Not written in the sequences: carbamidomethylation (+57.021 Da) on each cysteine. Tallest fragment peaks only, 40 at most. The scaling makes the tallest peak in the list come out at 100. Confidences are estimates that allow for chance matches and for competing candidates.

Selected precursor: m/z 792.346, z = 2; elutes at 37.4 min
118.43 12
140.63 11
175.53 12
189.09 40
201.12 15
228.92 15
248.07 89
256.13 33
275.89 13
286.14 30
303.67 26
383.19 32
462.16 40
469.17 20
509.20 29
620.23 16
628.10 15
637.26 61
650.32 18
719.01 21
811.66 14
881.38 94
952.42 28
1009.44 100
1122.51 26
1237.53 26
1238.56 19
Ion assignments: 248.07 -> b2 | 286.14 -> int. DIG | 462.16 -> b4 | 509.20 -> y4 | 620.23 -> y5-NH3 | 637.26 -> y5 | 881.38 -> y7 | 952.42 -> y8 | 1009.44 -> y9 | 1122.51 -> y10 | 1237.53 -> y11
Match: SCVDIGAPFQSCDK
Certainty: 0.99
Not ruled out: nothing close
Modified residues: only the fixed ones
Molecular formula: C65H102N18O24S2
Intensity explained: 63%
Backbone bonds with an ion: 8 of 13
Protein: Probable serine carboxypeptidase CPVL (cpvl, Q869Q8)
Protein's organism: Dictyostelium discoideum
Residues the ladder does not order: S1-C2, P8-F9, S11-K14

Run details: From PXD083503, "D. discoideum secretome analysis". organism=Dictyostelium discoideum. Conditions of this sample: material: culture supernatant (secretome); treatment: starvation; time: 6 h; medium: phosphate buffer-sorbitol with 100 µM CaCl2. Cleavage enzyme: trypsin. Spectra were acquired on Q Exactive.